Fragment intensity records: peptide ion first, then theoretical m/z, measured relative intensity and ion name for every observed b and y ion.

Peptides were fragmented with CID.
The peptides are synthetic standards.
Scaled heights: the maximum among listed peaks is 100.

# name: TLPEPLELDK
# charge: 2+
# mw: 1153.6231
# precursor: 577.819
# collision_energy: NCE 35
#m/z	Rel. Int.	ion
215.139	4	b2
470.753	100	y8²⁺
714.403	2	y6
940.499	22	y8
//

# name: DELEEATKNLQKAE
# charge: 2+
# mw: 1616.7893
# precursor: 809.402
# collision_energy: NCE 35
#m/z	Rel. Int.	ion
245.077	10	b2
347.193	20	y3
358.161	11	b3
458.717	6	b8²⁺
475.251	8	y4
487.203	10	b4
501.783	2	y9²⁺
515.738	2	b9²⁺
566.304	7	y10²⁺
572.280	4	b10²⁺
588.335	7	y5
616.246	8	b5
630.825	7	y11²⁺
636.309	3	b11²⁺
687.283	32	b6
700.357	5	b12²⁺
702.378	21	y6
735.875	100	b13²⁺
751.888	22	y13²⁺
788.331	14	b7
830.473	17	y7
916.426	5	b8
931.521	29	y8
1002.558	28	y9
1030.469	13	b9
1131.600	21	y10
1143.553	22	b10
1260.643	10	y11
1271.611	44	b11
1373.727	2	y12
1399.706	4	b12
//

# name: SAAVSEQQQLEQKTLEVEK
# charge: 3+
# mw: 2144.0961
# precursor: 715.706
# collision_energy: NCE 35
#m/z	Rel. Int.	ion
230.114	5	b3
329.182	7	b4
487.779	2	y8²⁺
552.301	4	y9²⁺
608.843	2	y10²⁺
673.315	4	b7
736.901	2	y12²⁺
801.374	8	b8
865.452	12	y14²⁺
908.968	100	y15²⁺
929.432	1	b9
958.502	29	y16²⁺
994.021	34	y17²⁺
1042.516	1	b10
//

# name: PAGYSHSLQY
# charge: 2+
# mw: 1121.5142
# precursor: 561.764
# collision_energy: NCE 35
#m/z	Rel. Int.	ion
169.097	3	b2
182.081	4	y1
226.119	3	b3
310.140	8	y2
350.656	4	b7²⁺
389.182	4	b4
407.198	6	b8²⁺
423.224	4	y3
449.209	6	y7²⁺
471.227	100	b9²⁺
476.214	2	b5
510.256	3	y4
613.273	12	b6
647.315	3	y5
700.305	7	b7
734.347	5	y6
813.389	24	b8
897.410	1	y7
941.448	11	b9
954.432	15	y8
1025.469	5	y9
//

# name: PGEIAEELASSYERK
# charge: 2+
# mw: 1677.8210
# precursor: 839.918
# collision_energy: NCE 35
#m/z	Rel. Int.	ion
284.124	30	b3
303.214	18	y2
397.208	35	b4
420.714	2	y7²⁺
432.257	8	y3
468.245	19	b5
477.256	2	y8²⁺
541.777	3	y9²⁺
595.320	26	y4
597.288	27	b6
606.299	3	y10²⁺
641.817	9	y11²⁺
682.352	47	y5
698.359	27	y12²⁺
726.330	43	b7
762.881	18	y13²⁺
766.865	41	b14²⁺
769.384	100	y6
791.391	26	y14²⁺
910.452	31	b9
953.505	83	y8
997.484	12	b10
1082.548	73	y9
1084.516	6	b11
1211.590	76	y10
1247.579	1	b12
1282.627	90	y11
1376.622	17	b13
1395.711	12	y12
1532.723	5	b14
1581.776	2	y14
//

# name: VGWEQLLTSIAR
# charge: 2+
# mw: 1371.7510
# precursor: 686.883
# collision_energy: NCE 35
#m/z	Rel. Int.	ion
246.156	13	y2
343.176	10	b3
359.240	14	y3
446.272	65	y4
472.219	19	b4
547.320	100	y5
600.278	30	b5
608.838	34	y10²⁺
637.349	4	y11²⁺
660.404	97	y6
713.362	29	b6
773.488	55	y7
826.446	42	b7
901.547	63	y8
927.493	14	b8
1014.525	6	b9
1030.589	35	y9
1127.609	3	b10
1198.647	6	b11
1216.668	2	y10
1273.690	4	y11
//

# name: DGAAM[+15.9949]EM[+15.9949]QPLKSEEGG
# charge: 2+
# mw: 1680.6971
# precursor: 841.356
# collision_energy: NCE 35
#m/z	Rel. Int.	ion
244.093	4	b3
262.103	3	y3
315.130	2	b4
391.146	3	y4
462.165	5	b5
478.178	15	y5
546.255	2	y10²⁺
591.208	3	b6
602.770	3	b11²⁺
606.273	42	y6
610.777	2	y11²⁺
646.286	5	b12²⁺
684.294	23	y12²⁺
710.808	26	b13²⁺
719.357	24	y7
738.243	16	b7
755.332	8	y14²⁺
775.329	100	b14²⁺
783.842	34	y15²⁺
803.840	28	b15²⁺
816.410	66	y8
866.302	38	b8
944.468	10	y9
963.355	2	b9
1076.439	43	b10
1091.504	10	y10
1204.534	47	b11
1220.546	10	y11
1291.566	8	b12
1367.582	7	y12
1420.608	17	b13
1438.619	2	y13
//

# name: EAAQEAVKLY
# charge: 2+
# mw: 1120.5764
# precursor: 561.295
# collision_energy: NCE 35
#m/z	Rel. Int.	ion
182.081	32	y1
201.087	3	b2
272.124	2	b3
295.165	38	y2
361.708	1	y6²⁺
400.183	6	b4
414.217	15	b8²⁺
423.260	100	y3
425.737	5	y7²⁺
461.256	18	y8²⁺
470.759	46	b9²⁺
496.774	1	y9²⁺
522.329	23	y4
529.225	9	b5
593.366	26	y5
600.262	8	b6
699.331	55	b7
722.408	23	y6
827.426	39	b8
850.467	6	y7
921.504	8	y8
940.510	57	b9
//

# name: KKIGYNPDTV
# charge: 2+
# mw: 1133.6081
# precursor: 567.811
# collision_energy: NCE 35
#m/z	Rel. Int.	ion
219.134	33	y2
352.708	4	b6²⁺
370.281	9	b3
427.303	4	b4
431.214	62	y4
458.748	80	b8²⁺
509.272	100	b9²⁺
545.257	62	y5
590.366	16	b5
704.409	89	b6
765.341	5	y7
801.462	4	b7
916.489	76	b8
1006.520	4	y9
1017.536	5	b9
//

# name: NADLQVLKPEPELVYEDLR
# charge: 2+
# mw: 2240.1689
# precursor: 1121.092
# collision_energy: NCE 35
#m/z	Rel. Int.	ion
414.198	2	b4
542.257	3	b5
641.325	9	b6
695.336	3	y5
744.391	1	y12²⁺
754.409	8	b7
794.404	2	y6
850.467	2	y14²⁺
882.504	1	b8
907.488	4	y7
914.496	1	y15²⁺
971.038	19	y16²⁺
1028.552	4	y17²⁺
1064.070	1	y18²⁺
1108.600	3	b10
1133.584	14	y9
1262.626	2	y10
1334.695	1	b12
1359.679	100	y11
1487.774	20	y12
1546.848	1	b14
1600.858	13	y13
1699.927	3	y14
1953.980	7	b17
//